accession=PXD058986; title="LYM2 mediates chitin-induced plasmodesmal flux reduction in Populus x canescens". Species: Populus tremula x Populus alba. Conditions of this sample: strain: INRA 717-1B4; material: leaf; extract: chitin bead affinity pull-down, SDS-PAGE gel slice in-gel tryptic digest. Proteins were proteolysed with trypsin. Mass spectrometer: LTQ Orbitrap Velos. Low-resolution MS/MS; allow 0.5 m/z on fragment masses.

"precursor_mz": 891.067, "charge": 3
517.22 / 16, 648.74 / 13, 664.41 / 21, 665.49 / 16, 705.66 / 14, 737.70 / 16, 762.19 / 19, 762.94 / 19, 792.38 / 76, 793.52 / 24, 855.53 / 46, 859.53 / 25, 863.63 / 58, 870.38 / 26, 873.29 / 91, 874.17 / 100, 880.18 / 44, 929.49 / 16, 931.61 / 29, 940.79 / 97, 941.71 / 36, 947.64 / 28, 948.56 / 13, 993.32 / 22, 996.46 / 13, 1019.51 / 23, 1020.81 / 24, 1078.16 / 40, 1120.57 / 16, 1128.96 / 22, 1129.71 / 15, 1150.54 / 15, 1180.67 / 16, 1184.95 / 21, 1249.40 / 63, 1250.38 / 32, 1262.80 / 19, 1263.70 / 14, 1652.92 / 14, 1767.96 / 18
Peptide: TWQGGTGC[+57.0215]VSDINFENIQM[+15.9949]ENVR
Match probability: 90%
Chemical formula: C111H171N33O40S2
Theoretical neutral mass: 2670.1803 Da
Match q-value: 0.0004
Neutral mass: 2670.179 Da
Peak labels:
517.22 / 16 (y4+), 648.74 / 13 (y10++), 664.41 / 21 (y5+), 665.49 / 16 (none), 705.66 / 14 (y11++), 737.70 / 16 (none), 762.19 / 19 (y12++), 762.94 / 19 (none), 792.38 / 76 (y6+), 793.52 / 24 (y6+ M+1), 855.53 / 46 (none), 859.53 / 25 (none), 863.63 / 58 (none), 870.38 / 26 (none), 873.29 / 91 (none), 874.17 / 100 (none), 880.18 / 44 (none), 929.49 / 16 (b9-H2O+), 931.61 / 29 (b17-H2O++), 940.79 / 97 (b17++), 941.71 / 36 (none), 947.64 / 28 (b9+), 948.56 / 13 (b9+ M+1), 993.32 / 22 (none), 996.46 / 13 (none), 1019.51 / 23 (y8+), 1020.81 / 24 (y17++), 1078.16 / 40 (b19++), 1120.57 / 16 (none), 1128.96 / 22 (y20++), 1129.71 / 15 (none), 1150.54 / 15 (none), 1180.67 / 16 (none), 1184.95 / 21 (none), 1249.40 / 63 (b22++), 1250.38 / 32 (none), 1262.80 / 19 (b12+), 1263.70 / 14 (b12+ M+1), 1652.92 / 14 (b15+), 1767.96 / 18 (none)